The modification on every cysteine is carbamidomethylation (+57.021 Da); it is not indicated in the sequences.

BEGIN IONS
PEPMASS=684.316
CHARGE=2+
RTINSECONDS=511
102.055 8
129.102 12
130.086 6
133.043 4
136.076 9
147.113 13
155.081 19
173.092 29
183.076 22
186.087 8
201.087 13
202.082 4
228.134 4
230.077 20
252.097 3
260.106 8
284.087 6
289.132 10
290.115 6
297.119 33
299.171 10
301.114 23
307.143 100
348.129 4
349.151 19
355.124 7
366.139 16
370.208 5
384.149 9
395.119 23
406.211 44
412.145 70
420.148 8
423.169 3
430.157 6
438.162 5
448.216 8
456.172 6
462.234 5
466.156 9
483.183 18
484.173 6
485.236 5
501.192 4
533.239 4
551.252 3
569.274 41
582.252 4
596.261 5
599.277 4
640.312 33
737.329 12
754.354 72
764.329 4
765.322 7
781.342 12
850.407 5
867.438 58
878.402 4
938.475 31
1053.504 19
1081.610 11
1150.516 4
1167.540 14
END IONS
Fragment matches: 102.055 a(1), 129.102 y(1)-H2O, 130.086 y(1)-NH3, 133.043 imm. C(cam), 136.076 imm. Y, 147.113 y(1), 173.092 a(2), 183.076 b(2)-H2O, 186.087 int. AN, 201.087 b(2), 202.082 int. ND-CO, 228.134 int. LN, 230.077 int. ND, 260.106 int. VC, 289.132 y(2)-H2O, 290.115 y(2)-NH3, 297.119 b(3)-H2O, 299.171 int. ALN, 301.114 int. AND, 307.143 y(2), 349.151 int. NAY, 370.208 int. ALNA, 406.211 y(3), 412.145 b(4)-H2O, 423.169 int. YVC, 430.157 b(4), 448.216 int. NAYV, 462.234 int. LNAY, 483.183 b(5)-H2O, 501.192 b(5), 569.274 y(4), 596.261 b(6)-H2O, 640.312 y(5), 737.329 y(6)-NH3, 754.354 y(6), 781.342 b(8)-H2O, 850.407 y(7)-NH3, 867.438 y(7), 938.475 y(8), 1053.504 y(9), 1150.516 y(10)-NH3, 1167.540 y(10)
Matches:
1. EANDALNAYVCK	99%
Mods: only the fixed ones
Theoretical neutral mass: 1366.6187 Da
Intensity explained: 83%
Bond coverage: 10 of 11
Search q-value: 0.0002
Order taken from the database: E1-A2

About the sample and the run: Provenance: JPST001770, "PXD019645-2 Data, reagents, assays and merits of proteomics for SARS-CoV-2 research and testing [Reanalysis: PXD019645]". Digestion enzyme: trypsin. MS used: Orbitrap Fusion Lumos.